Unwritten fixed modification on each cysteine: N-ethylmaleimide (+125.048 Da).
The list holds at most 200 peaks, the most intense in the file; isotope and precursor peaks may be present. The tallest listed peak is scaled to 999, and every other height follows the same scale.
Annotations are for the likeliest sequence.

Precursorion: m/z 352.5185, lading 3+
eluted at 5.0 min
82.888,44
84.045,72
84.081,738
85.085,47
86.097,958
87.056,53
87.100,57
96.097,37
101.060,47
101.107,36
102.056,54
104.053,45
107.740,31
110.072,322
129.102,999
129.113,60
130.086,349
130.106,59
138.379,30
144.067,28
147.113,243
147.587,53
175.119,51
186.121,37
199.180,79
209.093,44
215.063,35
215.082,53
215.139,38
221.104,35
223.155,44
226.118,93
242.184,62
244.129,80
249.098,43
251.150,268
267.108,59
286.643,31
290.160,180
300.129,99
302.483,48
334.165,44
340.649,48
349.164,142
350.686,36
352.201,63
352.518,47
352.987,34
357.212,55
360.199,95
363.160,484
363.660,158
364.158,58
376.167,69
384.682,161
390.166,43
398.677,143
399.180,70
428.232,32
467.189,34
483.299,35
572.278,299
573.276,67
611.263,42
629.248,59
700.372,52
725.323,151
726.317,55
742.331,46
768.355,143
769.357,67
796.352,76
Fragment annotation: 129.102 y1-H2O | 86.097 imm(L/I) | 84.081 imm(K-NH3) | 363.160 b6²⁺ | 130.086 y1-NH3 | 110.072 imm(H) | 147.113 y1 | 363.660 b6²⁺ isotope | 725.323 b6 | 398.677 b7²⁺ | 768.355 a7 | 796.352 b7 | 84.045 imm(E-H2O) | 399.180 b7²⁺ isotope | 769.357 a7 isotope | 242.184 y2-H2O | 129.113 imm(R) | 130.106 y1-H2O isotope | 364.158 b6²⁺ 2nd isotope | 87.100 imm(L/I) isotope | 102.056 imm(E) | 87.056 imm(N) | 147.587 b2²⁺ | 352.518 parent³⁺ | 85.085 imm(K-NH3) isotope | 104.053 imm(M) | 390.166 b7-NH3²⁺ | 611.263 b5 | 101.107 imm(K)
Sequences that fit:
1) HREMGNAIK - good
Modifications: none | Theoretical neutral mass: 1054.5342 Da | Mass error: -0.5 ppm | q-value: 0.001 | Stretches of unproven order: H1-R2, E3-G5

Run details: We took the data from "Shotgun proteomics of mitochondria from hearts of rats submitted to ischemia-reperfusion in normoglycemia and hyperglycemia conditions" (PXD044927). The sample material stems from Rattus norvegicus. Study of how hyperglycemia affects heart sensitivity to ischemia-reperfusion. Isolated rat hearts were perfused ex vivo with normoglycemic or hyperglycemic Krebs-Henseleit buffer and submitted to ischemia-reperfusion, and cardiac mitochondria were analysed by label-free shotgun proteomics. Conditions of this sample: material: cardiac mitochondria; treatment: ex vivo ischemia-reperfusion; medium: hyperglycemic Krebs-Henseleit buffer. Enzyme: trypsin. The instrument used was Q Exactive HF.